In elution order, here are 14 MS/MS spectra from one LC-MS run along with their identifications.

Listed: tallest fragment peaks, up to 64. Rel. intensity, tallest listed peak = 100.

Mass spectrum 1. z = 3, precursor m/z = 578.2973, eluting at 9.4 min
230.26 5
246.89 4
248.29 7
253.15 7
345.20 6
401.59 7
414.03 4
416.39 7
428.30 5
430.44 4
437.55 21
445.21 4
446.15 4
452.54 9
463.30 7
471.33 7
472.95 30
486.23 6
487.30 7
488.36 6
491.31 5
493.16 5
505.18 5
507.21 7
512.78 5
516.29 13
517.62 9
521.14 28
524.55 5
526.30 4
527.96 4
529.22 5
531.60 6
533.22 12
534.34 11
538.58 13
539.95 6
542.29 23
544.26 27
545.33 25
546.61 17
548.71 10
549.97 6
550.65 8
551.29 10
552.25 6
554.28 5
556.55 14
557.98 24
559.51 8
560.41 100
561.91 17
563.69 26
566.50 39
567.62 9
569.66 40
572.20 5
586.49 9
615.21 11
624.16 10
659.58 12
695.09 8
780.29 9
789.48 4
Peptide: [TMT6plex]-ASGGQDGAASSAGAAK[Acetyl]R (90%)
PTMs: a TMT 6/10/11-plex tag on the N-terminus and acetylation on K16
Formula: C66[13C]4H118N23[15N]O27
Assignments: 345.20: y2; 416.39: y3; 437.55: b8^2; 445.21: b3; 472.95: b9^2; 487.30: y4; 516.29: b10^2; 544.26: y5; 586.49: b12-18^2; 615.21: y6; 624.16: b13^2; 659.58: b14^2; 695.09: b15^2; 780.29: b16^2; 789.48: y8

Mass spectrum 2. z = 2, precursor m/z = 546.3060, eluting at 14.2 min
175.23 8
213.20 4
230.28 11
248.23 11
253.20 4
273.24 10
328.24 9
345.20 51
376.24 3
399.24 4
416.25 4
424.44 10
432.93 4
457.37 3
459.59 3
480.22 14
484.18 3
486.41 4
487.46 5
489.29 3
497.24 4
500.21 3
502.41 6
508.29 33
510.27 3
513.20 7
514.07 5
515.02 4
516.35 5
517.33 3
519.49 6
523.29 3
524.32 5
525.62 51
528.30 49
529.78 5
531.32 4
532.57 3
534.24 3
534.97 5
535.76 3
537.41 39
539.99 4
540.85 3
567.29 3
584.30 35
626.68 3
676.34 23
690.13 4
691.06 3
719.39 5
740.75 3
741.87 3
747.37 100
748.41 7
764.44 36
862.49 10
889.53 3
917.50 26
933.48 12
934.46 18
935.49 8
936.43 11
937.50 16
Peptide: [TMT6plex]-DYPAAK[Acetyl]R (99%)
PTMs: a TMT 6/10/11-plex tag on the N-terminus and acetylation on K6
Formula: C46[13C]4H79N12[15N]O14
Assignments: 175.23: y1; 328.24: y2-17; 345.20: y2 or b1; 399.24: y3-17; 416.25: y3; 480.22: a2; 508.29: b2; 537.41: parent-18^2; 567.29: y5-17; 584.30: y5; 676.34: b4; 719.39: a5; 747.37: y6; 748.41: y6 13C; 889.53: a6; 917.50: b6

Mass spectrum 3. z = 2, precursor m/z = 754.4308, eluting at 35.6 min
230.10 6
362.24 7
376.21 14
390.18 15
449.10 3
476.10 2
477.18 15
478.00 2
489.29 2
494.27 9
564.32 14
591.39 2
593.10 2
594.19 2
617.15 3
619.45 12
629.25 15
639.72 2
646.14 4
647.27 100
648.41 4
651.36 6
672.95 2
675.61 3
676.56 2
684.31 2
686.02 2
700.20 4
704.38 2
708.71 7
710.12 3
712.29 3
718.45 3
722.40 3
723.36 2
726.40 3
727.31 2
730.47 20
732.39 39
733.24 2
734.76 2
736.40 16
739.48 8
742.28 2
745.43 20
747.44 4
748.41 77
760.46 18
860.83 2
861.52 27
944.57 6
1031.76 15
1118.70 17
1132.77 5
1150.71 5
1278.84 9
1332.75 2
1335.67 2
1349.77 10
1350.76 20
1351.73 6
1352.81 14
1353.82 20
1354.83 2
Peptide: [TMT6plex]-C[Carbamidomethyl]SK[Acetyl]LPSSTK[TMT6plex] (99%)
PTMs: a TMT 6/10/11-plex tag on the N-terminus, carbamidomethylation on C1, acetylation on K3 and a TMT 6/10/11-plex tag on K9
Formula: C59[13C]8H116N14[15N]2O20S
Assignments: 362.24: a1; 376.21: y1; 390.18: b1; 449.10: a2; 477.18: b2; 478.00: b2 13C; 564.32: y3; 619.45: a3; 629.25: b3-18; 647.27: b3; 648.41: b3 13C; 651.36: y4; 730.47: y5-18; 732.39: a4; 745.43: parent-18^2; 748.41: y5; 760.46: b4; 861.52: y6; 944.57: b6; 1118.70: y8

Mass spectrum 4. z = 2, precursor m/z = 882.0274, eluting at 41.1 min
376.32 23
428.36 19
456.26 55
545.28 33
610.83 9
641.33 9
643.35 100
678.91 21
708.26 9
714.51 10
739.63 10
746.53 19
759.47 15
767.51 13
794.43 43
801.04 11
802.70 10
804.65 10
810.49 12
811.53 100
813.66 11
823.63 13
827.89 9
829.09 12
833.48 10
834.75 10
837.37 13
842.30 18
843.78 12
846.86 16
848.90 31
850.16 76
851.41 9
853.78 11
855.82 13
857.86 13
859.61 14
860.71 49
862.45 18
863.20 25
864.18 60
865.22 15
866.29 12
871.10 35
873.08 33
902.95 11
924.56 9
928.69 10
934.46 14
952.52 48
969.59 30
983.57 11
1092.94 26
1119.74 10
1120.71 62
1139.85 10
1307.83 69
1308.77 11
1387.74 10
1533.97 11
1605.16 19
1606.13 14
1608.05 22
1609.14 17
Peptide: [Acetyl]-PEPAK[TMT6plex]SAPAPK[Acetyl]K[TMT6plex] (90%)
PTMs: acetylation on the N-terminus, a TMT 6/10/11-plex tag on K5, acetylation on K11 and a TMT 6/10/11-plex tag on K12
Formula: C75[13C]8H137N17[15N]2O22
Assignments: 376.32: y1; 643.35: y3; 714.51: y4; 794.43: b5; 811.53: y5; 873.08: parent-18^2; 924.56: a7; 934.46: b7-18; 952.52: b7; 969.59: y7; 1120.71: b9; 1387.74: b11

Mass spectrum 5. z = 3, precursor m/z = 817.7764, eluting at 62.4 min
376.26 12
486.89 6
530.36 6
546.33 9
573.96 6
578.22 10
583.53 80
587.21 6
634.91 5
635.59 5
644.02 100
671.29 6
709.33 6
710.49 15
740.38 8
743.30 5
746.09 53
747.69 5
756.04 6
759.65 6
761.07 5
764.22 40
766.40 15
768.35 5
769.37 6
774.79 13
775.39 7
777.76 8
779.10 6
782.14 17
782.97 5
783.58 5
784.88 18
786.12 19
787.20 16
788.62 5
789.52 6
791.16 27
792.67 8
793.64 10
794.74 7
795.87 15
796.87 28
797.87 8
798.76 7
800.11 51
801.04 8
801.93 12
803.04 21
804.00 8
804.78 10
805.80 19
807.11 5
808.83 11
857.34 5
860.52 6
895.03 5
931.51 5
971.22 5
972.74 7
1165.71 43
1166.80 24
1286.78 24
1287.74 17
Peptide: [TMT6plex]-VSPASSVDSNIPSSQGYK[Acetyl]K[TMT6plex] (90%)
PTMs: a TMT 6/10/11-plex tag on the N-terminus, acetylation on K18 and a TMT 6/10/11-plex tag on K19
Formula: C101[13C]8H177N25[15N]2O36
Assignments: 376.26: y1; 530.36: b9^2; 546.33: y2; 578.22: b10-18^2; 583.53: y8^2; 644.02: b11^2; 671.29: b5; 709.33: y3; 766.40: y4; 857.34: b7; 1165.71: y8; 1166.80: y8 13C; 1286.78: b11; 1287.74: b11 13C

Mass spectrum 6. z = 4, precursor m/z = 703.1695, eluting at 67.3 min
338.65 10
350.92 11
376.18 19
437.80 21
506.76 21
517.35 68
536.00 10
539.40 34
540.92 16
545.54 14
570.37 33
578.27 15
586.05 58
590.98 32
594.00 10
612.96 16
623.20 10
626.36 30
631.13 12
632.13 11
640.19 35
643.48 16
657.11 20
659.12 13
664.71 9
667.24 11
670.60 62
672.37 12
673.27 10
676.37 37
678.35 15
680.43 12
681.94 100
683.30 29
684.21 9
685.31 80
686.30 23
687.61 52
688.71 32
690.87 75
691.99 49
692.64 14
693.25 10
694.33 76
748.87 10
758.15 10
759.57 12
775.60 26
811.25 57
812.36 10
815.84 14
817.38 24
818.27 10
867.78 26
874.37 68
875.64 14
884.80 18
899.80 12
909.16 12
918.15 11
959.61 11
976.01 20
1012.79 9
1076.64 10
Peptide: [TMT6plex]-LK[TMT6plex]PTNPAAQK[Acetyl]ALTTPTHYK[TMT6plex] (99%)
PTMs: a TMT 6/10/11-plex tag on the N-terminus, a TMT 6/10/11-plex tag on K2, acetylation on K10 and a TMT 6/10/11-plex tag on K19
Formula: C120[13C]12H216N29[15N]3O34
Assignments: 350.92: b2^2; 376.18: y1; 517.35: b10^3; 539.40: y2; 590.98: b7^2; 626.36: b8^2; 631.13: y9^2; 676.37: y3; 690.87: b9^2; 775.60: b10^2; 811.25: b11^2; 815.84: y12^2; 867.78: b12^2; 874.37: y5; 899.80: y14^2; 918.15: b13^2; 1012.79: b5; 1076.64: y7

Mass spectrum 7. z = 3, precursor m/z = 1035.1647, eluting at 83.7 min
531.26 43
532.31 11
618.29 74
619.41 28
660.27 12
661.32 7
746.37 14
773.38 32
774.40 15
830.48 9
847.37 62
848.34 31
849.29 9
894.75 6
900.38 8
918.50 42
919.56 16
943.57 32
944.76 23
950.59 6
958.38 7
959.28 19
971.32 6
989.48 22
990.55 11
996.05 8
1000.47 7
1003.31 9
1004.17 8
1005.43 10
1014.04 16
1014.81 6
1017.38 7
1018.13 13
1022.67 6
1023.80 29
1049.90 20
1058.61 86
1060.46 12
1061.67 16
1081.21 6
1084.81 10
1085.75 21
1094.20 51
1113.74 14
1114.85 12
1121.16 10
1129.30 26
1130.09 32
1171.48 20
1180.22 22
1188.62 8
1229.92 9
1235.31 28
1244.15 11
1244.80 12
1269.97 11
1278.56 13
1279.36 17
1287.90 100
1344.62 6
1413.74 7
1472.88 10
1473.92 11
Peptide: [TMT6plex]-MEK[Acetyl]LGLGLDDESNNQQAAATQSPGDSR (99%)
PTMs: a TMT 6/10/11-plex tag on the N-terminus and acetylation on K3
Formula: C123[13C]4H208N37[15N]O50S
Assignments: 531.26: y5; 532.31: y5 13C; 618.29: y6; 619.41: y6 13C; 660.27: b3; 661.32: b3 13C; 746.37: y7; 830.48: b5; 847.37: y8; 848.34: y8 13C; 894.75: b14^2; 900.38: y9-18; 918.50: y9; 919.56: y9 13C; 943.57: b6; 944.76: b6 13C; 958.38: b15^2; 989.48: y10; 990.55: y10 13C; 996.05: y19^2; 1000.47: b7; 1022.67: b16^2; 1060.46: y11; 1081.21: y21^2; 1113.74: b8; 1114.85: b8 13C; 1129.30: b19^2; 1188.62: y12; 1472.88: b11; 1473.92: b11 13C

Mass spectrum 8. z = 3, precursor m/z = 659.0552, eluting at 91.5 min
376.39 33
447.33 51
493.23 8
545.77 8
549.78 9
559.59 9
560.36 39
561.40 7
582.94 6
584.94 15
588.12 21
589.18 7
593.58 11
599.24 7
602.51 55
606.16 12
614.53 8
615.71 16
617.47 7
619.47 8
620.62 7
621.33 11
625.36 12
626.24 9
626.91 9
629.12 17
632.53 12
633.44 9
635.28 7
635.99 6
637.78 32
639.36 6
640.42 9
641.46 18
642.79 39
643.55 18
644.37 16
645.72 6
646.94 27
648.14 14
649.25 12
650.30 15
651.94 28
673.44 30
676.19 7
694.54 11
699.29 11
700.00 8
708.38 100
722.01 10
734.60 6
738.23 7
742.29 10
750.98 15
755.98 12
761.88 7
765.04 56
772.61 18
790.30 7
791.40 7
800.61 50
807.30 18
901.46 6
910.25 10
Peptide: [TMT6plex]-DHSHTPWIVIIAK[TMT6plex] (99%)
PTMs: a TMT 6/10/11-plex tag on the N-terminus and a TMT 6/10/11-plex tag on K13
Formula: C87[13C]8H149N21[15N]2O22
Assignments: 376.39: y1; 447.33: y2; 545.77: b7^2; 560.36: y3; 561.40: y3 13C; 584.94: y8^2; 602.51: b8^2; 642.79: b9-18^2; 651.94: b9^2; 673.44: y4; 708.38: b10^2; 765.04: b11^2; 772.61: y5; 800.61: b12^2; 807.30: b5

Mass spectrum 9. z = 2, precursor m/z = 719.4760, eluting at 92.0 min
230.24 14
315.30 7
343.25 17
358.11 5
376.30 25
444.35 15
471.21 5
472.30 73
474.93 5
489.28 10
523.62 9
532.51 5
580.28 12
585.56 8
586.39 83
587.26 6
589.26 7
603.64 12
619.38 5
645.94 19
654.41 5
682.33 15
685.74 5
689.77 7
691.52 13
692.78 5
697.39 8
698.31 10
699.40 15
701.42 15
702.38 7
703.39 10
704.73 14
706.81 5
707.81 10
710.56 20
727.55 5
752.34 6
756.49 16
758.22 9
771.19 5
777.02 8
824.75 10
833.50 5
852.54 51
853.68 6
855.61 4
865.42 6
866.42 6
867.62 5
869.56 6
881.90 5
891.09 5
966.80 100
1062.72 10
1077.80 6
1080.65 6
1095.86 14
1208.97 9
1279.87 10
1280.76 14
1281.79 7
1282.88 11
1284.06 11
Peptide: [TMT6plex]-LEPLK[Acetyl]PLK[TMT6plex] (99%)
PTMs: a TMT 6/10/11-plex tag on the N-terminus, acetylation on K5 and a TMT 6/10/11-plex tag on K8
Formula: C63[13C]8H122N12[15N]2O16
Assignments: 315.30: a1; 343.25: b1; 376.30: y1; 444.35: a2; 472.30: b2; 489.28: y2; 586.39: y3; 587.26: y3 13C; 654.41: a4; 682.33: b4; 710.56: parent-18^2; 756.49: y4; 852.54: b5; 853.68: b5 13C; 869.56: y5; 966.80: y6; 1062.72: b7; 1077.80: y7-18; 1095.86: y7

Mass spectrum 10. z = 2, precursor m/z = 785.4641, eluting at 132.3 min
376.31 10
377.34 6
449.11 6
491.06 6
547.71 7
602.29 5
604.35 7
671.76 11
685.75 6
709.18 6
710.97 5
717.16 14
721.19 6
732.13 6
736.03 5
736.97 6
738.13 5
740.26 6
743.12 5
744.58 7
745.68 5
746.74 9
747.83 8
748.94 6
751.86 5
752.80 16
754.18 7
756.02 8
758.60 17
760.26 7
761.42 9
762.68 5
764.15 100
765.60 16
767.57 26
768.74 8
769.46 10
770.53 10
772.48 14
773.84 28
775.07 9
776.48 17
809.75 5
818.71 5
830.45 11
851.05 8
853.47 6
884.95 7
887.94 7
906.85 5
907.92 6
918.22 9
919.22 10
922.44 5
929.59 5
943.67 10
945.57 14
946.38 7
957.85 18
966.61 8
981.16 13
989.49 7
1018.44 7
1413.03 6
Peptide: [TMT6plex]-FNILILYSTTR (90%)
PTMs: a TMT 6/10/11-plex tag on the N-terminus
Formula: C71[13C]4H121N16[15N]O19
Assignments: 604.35: b3; 740.26: y6; 776.48: parent-18^2; 830.45: b5; 853.47: y7; 943.67: b6; 966.61: y8

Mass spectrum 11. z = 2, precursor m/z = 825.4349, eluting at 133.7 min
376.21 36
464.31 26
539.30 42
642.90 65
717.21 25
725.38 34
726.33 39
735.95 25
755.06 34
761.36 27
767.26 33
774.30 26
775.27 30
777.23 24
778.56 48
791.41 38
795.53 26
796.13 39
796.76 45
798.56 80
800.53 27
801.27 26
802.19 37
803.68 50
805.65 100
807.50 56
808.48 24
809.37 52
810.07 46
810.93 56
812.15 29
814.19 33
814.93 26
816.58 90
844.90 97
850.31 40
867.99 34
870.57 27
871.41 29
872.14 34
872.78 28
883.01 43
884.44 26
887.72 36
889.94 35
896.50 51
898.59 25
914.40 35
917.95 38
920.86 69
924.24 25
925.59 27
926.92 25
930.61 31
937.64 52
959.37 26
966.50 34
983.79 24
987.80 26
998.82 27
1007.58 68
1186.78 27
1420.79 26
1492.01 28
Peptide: [TMT6plex]-SFFNAQFGSLFR (90%)
PTMs: a TMT 6/10/11-plex tag on the N-terminus
Formula: C76[13C]4H113N18[15N]O19
Assignments: 464.31: b2; 725.38: b4; 726.33: y6; 796.13: b5; 816.58: parent-18^2; 924.24: b6; 925.59: y8; 1186.78: y10

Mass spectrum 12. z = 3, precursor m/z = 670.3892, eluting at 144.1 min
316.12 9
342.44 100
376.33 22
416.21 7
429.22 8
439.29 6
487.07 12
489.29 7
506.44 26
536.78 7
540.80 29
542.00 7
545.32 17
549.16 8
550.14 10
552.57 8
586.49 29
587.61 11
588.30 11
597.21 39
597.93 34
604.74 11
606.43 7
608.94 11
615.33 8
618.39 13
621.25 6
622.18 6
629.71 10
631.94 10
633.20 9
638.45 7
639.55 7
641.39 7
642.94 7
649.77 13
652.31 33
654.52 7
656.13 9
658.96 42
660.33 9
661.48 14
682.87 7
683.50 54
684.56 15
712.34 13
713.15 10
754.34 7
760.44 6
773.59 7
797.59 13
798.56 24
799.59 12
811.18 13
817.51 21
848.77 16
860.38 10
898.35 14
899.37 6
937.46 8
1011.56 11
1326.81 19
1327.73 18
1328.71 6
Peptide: [TMT6plex]-QM[Oxidation]FFVISLDPPIK[TMT6plex] (99%)
PTMs: a TMT 6/10/11-plex tag on the N-terminus, oxidation on M2 and a TMT 6/10/11-plex tag on K13
Formula: C90[13C]8H155N17[15N]2O23S
Assignments: 342.44: y4^2; 376.33: y1; 489.29: y2; 506.44: b6^2; 540.80: b7-18^2; 550.14: b7^2; 586.49: y3; 587.61: y3 13C; 597.21: y9-18^2 or b8-18^2; 652.31: b3; 683.50: y4; 684.56: y4 13C; 712.34: b10^2; 798.56: y5; 799.59: y5 13C; 817.51: b12^2 or y12-18^2; 1011.56: b6; 1326.81: b9; 1327.73: b9 13C

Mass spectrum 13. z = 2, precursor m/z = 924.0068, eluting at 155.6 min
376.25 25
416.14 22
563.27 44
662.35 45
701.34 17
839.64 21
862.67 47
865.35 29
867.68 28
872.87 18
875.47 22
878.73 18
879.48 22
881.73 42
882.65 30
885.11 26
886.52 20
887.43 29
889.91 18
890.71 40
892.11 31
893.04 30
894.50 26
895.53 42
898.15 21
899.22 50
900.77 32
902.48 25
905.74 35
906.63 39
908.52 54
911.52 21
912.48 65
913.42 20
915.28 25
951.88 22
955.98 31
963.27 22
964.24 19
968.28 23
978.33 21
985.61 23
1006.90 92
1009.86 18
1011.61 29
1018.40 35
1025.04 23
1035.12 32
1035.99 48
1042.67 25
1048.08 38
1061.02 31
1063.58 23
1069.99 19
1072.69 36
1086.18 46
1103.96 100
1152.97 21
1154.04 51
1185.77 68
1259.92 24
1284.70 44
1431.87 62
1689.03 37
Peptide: [TMT6plex]-WFVLSNGLLSYYR (99%)
PTMs: a TMT 6/10/11-plex tag on the N-terminus
Formula: C87[13C]4H132N19[15N]O21
Assignments: 416.14: b1; 563.27: b2; 662.35: b3; 701.34: y5; 862.67: b5; 915.28: parent-18^2; 985.61: y8; 1072.69: y9; 1185.77: y10; 1259.92: b9; 1284.70: y11; 1431.87: y12

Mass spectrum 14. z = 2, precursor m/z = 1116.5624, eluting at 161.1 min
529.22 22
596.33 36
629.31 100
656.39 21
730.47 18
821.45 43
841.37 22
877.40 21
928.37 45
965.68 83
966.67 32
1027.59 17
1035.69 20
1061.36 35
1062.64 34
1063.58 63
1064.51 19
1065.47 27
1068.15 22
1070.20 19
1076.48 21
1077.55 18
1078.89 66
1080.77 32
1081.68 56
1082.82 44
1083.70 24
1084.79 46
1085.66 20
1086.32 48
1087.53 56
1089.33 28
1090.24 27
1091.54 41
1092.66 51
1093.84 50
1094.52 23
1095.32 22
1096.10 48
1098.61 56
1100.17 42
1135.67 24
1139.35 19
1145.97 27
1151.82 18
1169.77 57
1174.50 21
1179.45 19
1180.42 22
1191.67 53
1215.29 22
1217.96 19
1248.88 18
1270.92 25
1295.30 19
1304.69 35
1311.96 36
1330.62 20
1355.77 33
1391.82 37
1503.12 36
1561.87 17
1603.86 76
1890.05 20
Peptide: [TMT6plex]-LWSNFWGALSPDGYYAR (99%)
PTMs: a TMT 6/10/11-plex tag on the N-terminus
Formula: C104[13C]4H147N24[15N]O27
Assignments: 629.31: y5; 730.47: b4; 841.37: y7; 877.40: b5; 928.37: y8; 1035.69: a6; 1063.58: b6; 1064.51: b6 13C; 1092.66: a7; 1094.52: y10-18; 1169.77: y11; 1191.67: b8; 1304.69: b9; 1355.77: y12; 1391.82: b10; 1603.86: b12; 1890.05: y16

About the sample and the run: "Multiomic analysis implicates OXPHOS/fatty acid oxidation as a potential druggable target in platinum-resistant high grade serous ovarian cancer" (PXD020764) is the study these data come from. The material is from Homo sapiens. Paired high grade serous ovarian cancer cell lines taken from three patients before and after acquiring platinum resistance were treated with carboplatin (8 and 24 hours) or vehicle, in biological triplicate, and profiled by multiomics to find pathways linked to resistance. These runs are the acetylome of the cell lines, multiplexed as six TMT-10plex groups, each with a pooled bridge channel. The sample: material: cells; health: high grade serous ovarian cancer; extract: acetyl-lysine peptide enrichment (acetylome); multiplexed conditions: cell line pairs (platinum-sensitive and resistant), carboplatin 8 h, 24 h or vehicle, plus bridge channel. Proteins were proteolysed with trypsin. Mass spectrometer Orbitrap Fusion, fragmentation CID. The fragment scans are low resolution (about ±0.5 m/z).